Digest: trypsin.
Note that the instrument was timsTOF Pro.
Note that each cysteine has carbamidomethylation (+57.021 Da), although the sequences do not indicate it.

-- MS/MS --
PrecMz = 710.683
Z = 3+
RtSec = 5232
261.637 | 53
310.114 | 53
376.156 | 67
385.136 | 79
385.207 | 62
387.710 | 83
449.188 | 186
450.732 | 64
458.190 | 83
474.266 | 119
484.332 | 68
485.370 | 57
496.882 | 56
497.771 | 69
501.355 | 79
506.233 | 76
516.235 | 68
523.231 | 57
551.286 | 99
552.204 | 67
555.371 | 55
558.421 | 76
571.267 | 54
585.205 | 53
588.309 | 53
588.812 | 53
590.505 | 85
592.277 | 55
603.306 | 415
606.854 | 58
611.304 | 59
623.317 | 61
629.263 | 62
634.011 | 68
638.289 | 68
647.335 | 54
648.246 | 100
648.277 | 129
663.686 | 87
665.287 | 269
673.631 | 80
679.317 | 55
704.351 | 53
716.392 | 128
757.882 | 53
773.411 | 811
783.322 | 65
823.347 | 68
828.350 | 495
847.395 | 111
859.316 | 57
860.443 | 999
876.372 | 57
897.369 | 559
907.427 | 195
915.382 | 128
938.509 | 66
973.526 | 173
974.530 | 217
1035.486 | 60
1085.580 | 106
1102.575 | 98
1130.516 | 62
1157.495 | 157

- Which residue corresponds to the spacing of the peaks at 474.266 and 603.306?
  The separation is 129.040, consistent with glutamate (E) at residue mass 129.043.

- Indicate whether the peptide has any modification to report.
  Modifications to report: none.

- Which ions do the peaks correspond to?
  449.19 b8-H2O^2, 458.19 b8^2, 474.27 y4, 552.20 b5, 603.31 y5, 665.29 b6, 679.32 b12^2, 716.39 y6, 773.41 y7, 828.35 b7, 860.44 y8, 897.37 b8-H2O, 915.38 b8, 973.53 y9, 1102.58 y10, 1157.50 b10

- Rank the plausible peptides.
  - DHSPDLYSLELSGLEELGR: very high